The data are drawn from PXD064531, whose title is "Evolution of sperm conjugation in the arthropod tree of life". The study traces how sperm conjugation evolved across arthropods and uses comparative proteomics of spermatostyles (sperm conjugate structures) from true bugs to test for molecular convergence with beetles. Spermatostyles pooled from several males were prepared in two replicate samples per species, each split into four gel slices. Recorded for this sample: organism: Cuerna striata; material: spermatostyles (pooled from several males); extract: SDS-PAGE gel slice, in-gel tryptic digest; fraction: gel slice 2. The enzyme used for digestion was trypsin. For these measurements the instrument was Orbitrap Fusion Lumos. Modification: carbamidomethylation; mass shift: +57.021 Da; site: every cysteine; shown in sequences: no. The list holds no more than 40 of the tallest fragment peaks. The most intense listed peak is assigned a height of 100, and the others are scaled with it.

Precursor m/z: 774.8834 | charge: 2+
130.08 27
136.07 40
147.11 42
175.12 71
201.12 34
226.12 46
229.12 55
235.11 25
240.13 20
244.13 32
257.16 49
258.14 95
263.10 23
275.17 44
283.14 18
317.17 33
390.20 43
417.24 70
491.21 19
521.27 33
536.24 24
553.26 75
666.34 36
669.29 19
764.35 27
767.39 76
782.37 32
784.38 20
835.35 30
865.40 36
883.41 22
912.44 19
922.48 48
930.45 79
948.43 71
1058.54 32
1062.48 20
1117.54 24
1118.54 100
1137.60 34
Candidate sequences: unidentified
Precursor neutral mass: 1547.752 Da